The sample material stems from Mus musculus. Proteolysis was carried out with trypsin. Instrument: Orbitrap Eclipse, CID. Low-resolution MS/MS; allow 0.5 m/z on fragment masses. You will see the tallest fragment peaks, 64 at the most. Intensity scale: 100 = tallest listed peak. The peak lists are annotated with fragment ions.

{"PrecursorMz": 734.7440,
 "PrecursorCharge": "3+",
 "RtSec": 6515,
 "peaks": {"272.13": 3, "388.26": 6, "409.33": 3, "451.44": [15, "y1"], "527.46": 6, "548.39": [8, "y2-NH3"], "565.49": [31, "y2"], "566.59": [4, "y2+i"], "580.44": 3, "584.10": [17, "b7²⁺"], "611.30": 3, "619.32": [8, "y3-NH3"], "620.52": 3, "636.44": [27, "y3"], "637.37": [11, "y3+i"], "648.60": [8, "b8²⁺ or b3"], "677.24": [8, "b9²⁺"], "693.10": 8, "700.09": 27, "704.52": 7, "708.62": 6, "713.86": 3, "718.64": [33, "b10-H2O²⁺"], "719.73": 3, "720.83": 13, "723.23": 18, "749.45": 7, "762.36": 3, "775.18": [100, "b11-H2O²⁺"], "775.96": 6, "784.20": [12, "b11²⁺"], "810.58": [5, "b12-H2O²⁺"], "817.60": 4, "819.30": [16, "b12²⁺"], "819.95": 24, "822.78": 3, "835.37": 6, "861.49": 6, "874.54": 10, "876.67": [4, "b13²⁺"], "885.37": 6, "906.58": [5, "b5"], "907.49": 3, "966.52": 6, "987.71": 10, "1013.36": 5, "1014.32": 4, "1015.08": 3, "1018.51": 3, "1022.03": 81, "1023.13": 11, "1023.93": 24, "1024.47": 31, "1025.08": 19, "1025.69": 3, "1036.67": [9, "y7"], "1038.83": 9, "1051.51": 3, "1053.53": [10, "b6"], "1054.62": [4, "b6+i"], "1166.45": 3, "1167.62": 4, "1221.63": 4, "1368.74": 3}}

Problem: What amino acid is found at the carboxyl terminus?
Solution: K (lysine).

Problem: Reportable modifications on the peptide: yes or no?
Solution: The answer is yes: a TMTpro tag on the N-terminus and a TMTpro tag on K14.

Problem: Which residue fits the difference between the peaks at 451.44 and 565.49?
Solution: The residue mass of asparagine (N) is 114.04, which matches the gap of 114.05.

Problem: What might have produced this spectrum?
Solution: (tmtpro)-LTEEEFIEGTLANK(tmtpro)
Est. probability: 99%
Competing matches: none

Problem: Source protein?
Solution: Recoverin (Rcvrn, P34057), residues 167 to 180.

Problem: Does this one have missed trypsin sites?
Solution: It has none.

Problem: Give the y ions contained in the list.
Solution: y1, y2, y3 and y7.